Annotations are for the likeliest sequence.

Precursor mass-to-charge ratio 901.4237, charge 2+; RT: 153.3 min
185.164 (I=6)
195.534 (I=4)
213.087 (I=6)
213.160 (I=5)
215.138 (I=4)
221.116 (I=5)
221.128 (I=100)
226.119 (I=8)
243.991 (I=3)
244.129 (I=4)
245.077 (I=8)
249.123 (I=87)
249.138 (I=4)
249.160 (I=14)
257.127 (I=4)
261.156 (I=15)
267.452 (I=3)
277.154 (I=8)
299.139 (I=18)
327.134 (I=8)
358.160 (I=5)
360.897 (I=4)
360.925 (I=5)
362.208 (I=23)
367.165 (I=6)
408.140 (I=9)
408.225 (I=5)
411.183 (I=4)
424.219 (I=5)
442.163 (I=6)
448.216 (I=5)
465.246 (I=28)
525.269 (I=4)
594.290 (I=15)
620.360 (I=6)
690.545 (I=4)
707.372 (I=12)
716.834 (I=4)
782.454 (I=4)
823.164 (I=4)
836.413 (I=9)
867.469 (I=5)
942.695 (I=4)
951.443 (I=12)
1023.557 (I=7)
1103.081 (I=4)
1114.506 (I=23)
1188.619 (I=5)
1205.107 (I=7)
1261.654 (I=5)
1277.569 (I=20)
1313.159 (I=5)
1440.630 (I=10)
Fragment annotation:
221.128 a2
249.123 b2
465.246 y4
362.208 b3
1114.506 y9
1277.569 y10
299.139 int(YY-CO)
594.290 y5
261.156 y2
249.160 int(LY-CO)
707.372 y6
951.443 y8
1440.630 y11
408.140 int(YDE)
836.413 y7
245.077 int(DE)
327.134 int(YY)
277.154 int(LY)
442.163 int(YYD)
358.160 int(DEL)
448.216 y4-NH3
408.225 y3
525.269 b4
244.129 y2-NH3
Candidate: TFLYYYDELEGFNK [near certain, 99%]
Molecular formula: C87H116N16O26
Theoretical neutral mass: 1800.8247 Da
Bond coverage: 11 of 13
Source protein: Peptide ABC transporter, periplasmic peptide-binding protein, putative (CT1420, Q8KCJ8)
Neutral mass: 1800.833 Da

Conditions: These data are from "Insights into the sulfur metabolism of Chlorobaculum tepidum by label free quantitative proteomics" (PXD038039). Species sampled: Chlorobaculum tepidum TLS. Sample conditions: material: whole cell lysate; time: 40 hours post incubation. Proteolysis was carried out with trypsin. MS/MS fragmentation: HCD.